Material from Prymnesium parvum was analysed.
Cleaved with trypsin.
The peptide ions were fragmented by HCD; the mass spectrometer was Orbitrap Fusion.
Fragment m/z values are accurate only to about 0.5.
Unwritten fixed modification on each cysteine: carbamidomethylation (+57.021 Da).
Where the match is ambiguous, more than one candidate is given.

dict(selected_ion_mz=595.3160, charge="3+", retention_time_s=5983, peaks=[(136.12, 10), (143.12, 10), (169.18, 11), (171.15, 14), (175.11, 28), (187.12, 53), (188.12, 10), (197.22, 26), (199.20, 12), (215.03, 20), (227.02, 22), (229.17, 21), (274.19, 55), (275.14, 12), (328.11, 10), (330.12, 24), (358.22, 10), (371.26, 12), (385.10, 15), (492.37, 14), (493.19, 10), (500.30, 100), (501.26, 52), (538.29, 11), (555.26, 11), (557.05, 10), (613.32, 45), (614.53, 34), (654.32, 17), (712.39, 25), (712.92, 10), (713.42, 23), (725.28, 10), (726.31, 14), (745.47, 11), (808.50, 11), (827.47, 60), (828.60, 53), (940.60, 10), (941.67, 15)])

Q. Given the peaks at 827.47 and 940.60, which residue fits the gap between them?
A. The match is leucine or isoleucine (L/I): gap 113.13, residue mass 113.08.

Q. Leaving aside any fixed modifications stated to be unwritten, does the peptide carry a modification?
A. None to report.

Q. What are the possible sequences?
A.
- QLEDSVATIDVLPEVR (0.99)

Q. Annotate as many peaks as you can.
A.
- y1, 175.11
- y2, 274.19
- b3, 371.26
- y4, 500.30
- b5-H2O, 555.26
- y10(2+), 557.05
- y5, 613.32
- b6-H2O, 654.32
- y6, 712.39
- b7-H2O, 725.28
- b7-NH3, 726.31
- y7, 827.47
- y8, 940.60

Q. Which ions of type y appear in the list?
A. y1, y2, y4, y5, y6, y7, y8 and y10.

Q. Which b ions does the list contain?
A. b3.

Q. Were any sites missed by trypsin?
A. No missed cleavages.